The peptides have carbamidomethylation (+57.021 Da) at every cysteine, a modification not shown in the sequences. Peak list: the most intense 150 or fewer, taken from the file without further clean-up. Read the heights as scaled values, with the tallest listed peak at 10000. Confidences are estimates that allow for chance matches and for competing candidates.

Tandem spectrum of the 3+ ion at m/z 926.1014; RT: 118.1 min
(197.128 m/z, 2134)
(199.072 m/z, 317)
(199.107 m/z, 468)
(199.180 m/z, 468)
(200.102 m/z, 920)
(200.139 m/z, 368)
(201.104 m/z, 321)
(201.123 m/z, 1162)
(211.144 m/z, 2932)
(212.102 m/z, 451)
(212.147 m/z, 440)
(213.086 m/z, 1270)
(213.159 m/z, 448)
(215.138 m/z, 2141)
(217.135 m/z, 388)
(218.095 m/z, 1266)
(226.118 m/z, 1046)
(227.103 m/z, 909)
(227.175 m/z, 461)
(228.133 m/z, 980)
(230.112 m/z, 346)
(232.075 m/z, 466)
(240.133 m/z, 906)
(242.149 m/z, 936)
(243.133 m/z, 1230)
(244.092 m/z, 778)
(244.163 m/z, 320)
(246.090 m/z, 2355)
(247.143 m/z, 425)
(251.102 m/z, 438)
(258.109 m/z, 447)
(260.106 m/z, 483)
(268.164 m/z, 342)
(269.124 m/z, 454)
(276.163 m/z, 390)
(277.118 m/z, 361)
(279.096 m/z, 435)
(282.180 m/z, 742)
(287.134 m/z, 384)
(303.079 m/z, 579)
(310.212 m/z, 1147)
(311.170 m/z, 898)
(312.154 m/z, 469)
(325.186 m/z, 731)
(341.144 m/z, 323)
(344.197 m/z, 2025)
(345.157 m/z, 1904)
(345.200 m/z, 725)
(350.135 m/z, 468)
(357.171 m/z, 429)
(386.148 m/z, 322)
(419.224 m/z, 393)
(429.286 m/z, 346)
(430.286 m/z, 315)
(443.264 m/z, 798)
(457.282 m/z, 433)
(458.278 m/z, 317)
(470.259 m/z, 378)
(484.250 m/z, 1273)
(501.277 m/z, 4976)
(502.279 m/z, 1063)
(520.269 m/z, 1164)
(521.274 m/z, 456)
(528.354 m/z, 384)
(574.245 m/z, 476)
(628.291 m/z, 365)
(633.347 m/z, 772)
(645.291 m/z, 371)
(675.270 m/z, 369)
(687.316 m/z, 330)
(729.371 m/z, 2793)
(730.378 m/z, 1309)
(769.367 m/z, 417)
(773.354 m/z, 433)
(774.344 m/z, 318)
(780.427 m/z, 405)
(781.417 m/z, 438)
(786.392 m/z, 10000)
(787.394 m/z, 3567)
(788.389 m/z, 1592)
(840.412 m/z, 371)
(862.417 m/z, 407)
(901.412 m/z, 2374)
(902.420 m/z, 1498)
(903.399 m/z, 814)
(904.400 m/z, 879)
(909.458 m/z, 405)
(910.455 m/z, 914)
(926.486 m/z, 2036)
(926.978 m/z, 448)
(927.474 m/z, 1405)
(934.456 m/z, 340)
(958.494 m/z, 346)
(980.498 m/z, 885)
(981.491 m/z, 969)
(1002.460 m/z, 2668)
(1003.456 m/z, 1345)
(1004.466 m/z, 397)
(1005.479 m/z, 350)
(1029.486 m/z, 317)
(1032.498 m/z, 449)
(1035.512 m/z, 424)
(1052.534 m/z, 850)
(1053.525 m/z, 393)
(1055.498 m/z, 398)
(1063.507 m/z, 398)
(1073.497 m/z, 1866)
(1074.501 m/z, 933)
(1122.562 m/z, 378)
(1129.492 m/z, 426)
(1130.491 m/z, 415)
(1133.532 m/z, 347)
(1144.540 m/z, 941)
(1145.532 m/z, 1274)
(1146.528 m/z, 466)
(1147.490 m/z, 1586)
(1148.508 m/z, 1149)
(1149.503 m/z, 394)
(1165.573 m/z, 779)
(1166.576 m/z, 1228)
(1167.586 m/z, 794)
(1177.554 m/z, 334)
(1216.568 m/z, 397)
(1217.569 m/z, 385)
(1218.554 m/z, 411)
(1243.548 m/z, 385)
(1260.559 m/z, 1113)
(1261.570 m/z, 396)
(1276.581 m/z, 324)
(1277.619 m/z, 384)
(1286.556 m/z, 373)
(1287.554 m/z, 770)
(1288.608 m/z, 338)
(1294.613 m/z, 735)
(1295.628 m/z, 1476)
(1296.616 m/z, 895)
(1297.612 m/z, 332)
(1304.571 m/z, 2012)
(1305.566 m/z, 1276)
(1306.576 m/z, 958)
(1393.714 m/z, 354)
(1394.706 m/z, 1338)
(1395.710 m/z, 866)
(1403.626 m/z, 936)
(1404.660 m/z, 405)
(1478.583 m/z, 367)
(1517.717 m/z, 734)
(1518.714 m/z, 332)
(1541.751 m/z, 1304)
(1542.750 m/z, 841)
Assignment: NMVTGAAQMDGAIIVCAATDGPMPQTR
Estimated confidence: 0.50
Could also be: NMVTGAAQMDGAILVCAATDGPMPQTR 0.50
The sequence fits with Ile and with Leu.
What each peak is (best match):
276.163 → y2
501.277 → y4
729.371 → y6
786.392 → y7
901.412 → y8
1002.460 → y9
1073.497 → y10
1144.540 → y11
1304.571 → y12
1403.626 → y13
1216.568 → y24^2
246.090 → b2
345.157 → b3
645.291 → b7
773.354 → b8
904.400 → b9
1147.490 → b12
1260.559 → b13
484.250 → y4-NH3
769.367 → y7-NH3
1055.498 → y10-H2O
1286.556 → y12-H2O
1287.554 → y12-NH3
1129.492 → b12-H2O
1243.548 → b13-NH3
218.095 → a2
199.180 → int II-CO
200.102 → int AQ
201.123 → int VT
212.102 → int QT-H2O
213.159 → int IV
226.118 → int PQ
227.175 → int II
230.112 → int QT
232.075 → int CA
242.149 → int GAI
244.092 → int DGA
260.106 → int QM
201.104 → int AQ 13C
502.279 → y4 13C
730.378 → y6 13C
787.394 → y7 13C
902.420 → y8 13C
1003.456 → y9 13C
1004.466 → y9 13C2
1074.501 → y10 13C
1130.491 → b12-H2O 13C
1261.570 → b13 13C
1305.566 → y12 13C
1306.576 → y12 13C2

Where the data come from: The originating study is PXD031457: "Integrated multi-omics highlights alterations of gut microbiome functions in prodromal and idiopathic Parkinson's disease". Experimental condition: organism: human gut metagenome; material: feces. The digestion used trypsin. These spectra were measured on Q Exactive HF.